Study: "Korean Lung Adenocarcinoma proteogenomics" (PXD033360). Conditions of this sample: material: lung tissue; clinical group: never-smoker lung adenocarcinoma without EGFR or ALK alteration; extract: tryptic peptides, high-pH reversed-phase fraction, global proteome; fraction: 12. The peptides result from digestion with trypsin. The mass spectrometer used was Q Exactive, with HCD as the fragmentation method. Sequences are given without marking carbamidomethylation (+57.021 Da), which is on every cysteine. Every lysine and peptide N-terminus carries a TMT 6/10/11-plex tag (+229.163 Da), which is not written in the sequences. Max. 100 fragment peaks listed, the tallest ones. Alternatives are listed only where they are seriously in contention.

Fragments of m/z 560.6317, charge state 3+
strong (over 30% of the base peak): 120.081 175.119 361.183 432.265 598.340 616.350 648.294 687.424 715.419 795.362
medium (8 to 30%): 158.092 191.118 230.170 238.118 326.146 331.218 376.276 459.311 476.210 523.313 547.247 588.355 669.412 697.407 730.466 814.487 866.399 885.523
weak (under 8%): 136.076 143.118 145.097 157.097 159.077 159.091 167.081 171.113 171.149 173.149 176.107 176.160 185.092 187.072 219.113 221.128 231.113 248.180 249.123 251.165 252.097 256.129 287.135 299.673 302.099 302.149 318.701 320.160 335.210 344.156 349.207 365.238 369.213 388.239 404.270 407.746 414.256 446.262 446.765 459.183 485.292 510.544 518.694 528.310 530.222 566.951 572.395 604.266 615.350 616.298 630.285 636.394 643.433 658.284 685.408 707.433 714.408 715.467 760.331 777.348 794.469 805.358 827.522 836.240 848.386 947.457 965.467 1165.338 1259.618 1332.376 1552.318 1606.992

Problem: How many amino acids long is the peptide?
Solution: The peptide is 14 residues long.

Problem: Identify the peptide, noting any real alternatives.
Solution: TTPSVVAFTADGER
Confidence: 0.99

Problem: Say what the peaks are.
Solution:
| m/z | ion |
|---|---|
| 120.081 | Imm-F |
| 143.118 | int VA-CO |
| 157.097 | int PS-CO |
| 158.092 | y_1-NH3 |
| 159.077 | int AD-CO |
| 167.081 | int PS-H2O |
| 171.113 | int VA |
| 175.119 | y_1 |
| 185.092 | int PS |
| 187.072 | int AD |
| 191.118 | int AF-CO |
| 219.113 | int AF |
| 221.128 | int FT-CO |
| 230.170 | intact tag |
| 231.113 | int FT-H2O |
| 249.123 | int FT |
| 287.135 | y_2-NH3 |
| 302.099 | int DGE |
| 302.149 | int AFT-H2O |
| 320.160 | int AFT |
| 331.218 | b_1 |
| 344.156 | y_3-NH3 |
| 361.183 | y_3 |
| 404.270 | a_2 |
| 414.256 | b_2-H2O |
| 432.265 | b_2 |
| 459.183 | y_4-NH3 |
| 476.210 | y_4 |
| 530.222 | y_5-NH3 |
| 547.247 | y_5 |
| 588.355 | a_4 |
| 598.340 | b_4-H2O |
| 616.298 | y_12-NH3²⁺ |
| 616.350 | b_4 |
| 630.285 | y_6-H2O |
| 648.294 | y_6 |
| 687.424 | a_5 |
| 697.407 | b_5-H2O |
| 715.419 | b_5 |
| 777.348 | y_7-H2O |
| 795.362 | y_7 |
| 814.487 | b_6 |
| 848.386 | y_8-H2O |
| 866.399 | y_8 |
| 885.523 | b_7 |
| 947.457 | y_9-H2O |
| 965.467 | y_9 |

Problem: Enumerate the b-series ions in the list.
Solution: b1, b2, b4, b5, b6 and b7.